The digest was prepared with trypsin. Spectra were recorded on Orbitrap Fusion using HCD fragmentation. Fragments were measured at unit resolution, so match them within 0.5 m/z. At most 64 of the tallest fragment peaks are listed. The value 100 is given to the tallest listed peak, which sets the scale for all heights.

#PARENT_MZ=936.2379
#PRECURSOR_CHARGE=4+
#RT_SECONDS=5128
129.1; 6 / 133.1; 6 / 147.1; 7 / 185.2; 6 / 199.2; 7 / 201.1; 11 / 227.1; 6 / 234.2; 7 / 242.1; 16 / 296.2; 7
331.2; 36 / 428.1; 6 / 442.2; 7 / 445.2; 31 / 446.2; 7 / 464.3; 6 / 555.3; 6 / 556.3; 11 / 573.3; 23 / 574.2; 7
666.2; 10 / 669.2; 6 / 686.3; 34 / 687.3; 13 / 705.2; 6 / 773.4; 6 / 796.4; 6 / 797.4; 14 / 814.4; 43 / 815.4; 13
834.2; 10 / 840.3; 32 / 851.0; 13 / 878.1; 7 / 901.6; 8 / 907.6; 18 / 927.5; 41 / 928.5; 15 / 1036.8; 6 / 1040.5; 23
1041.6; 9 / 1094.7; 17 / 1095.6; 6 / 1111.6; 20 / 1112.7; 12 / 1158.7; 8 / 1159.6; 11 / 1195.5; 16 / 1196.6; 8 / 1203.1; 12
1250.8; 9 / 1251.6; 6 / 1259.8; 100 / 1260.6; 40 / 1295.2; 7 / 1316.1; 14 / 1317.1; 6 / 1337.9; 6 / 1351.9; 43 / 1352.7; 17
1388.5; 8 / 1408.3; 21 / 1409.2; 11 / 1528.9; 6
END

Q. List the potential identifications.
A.
  ISIQLNDGREFDAKLIGSDDQSDIALLQIQNPSK 99%

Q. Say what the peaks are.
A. [(129.1, "y(1)-H2O"), (147.1, "y(1)"), (201.1, "b(2)"), (234.2, "y(2)"), (296.2, "b(3)-H2O"), (331.2, "y(3)"), (428.1, "y(4)-NH3"), (442.2, "b(4)"), (445.2, "y(4)"), (446.2, "y(4) M+1"), (464.3, "y(8)++"), (556.3, "y(5)-NH3 or y(10)++"), (573.3, "y(5)"), (574.2, "y(5) M+1"), (686.3, "y(6)"), (687.3, "y(6) M+1"), (796.4, "y(7)-H2O"), (797.4, "y(7)-NH3"), (814.4, "y(7)"), (815.4, "y(7) M+1"), (840.3, "b(23)+++"), (851.0, "b(15)++"), (901.6, "b(25)+++"), (907.6, "b(16)++"), (927.5, "y(8)"), (928.5, "y(8) M+1"), (1040.5, "y(9)"), (1041.6, "y(9) M+1"), (1094.7, "b(20)++"), (1111.6, "y(10)"), (1112.7, "y(10) M+1"), (1158.7, "b(21)++"), (1250.8, "b(23)-H2O++"), (1259.8, "b(23)++"), (1316.1, "b(24)++"), (1351.9, "b(25)++"), (1388.5, "b(12)"), (1408.3, "b(26)++")]

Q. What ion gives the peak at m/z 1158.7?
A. m/z 1158.7 = b(21)++; the first 21 residues (ISIQLNDGREFDAKLIGSDDQ), charge 2+.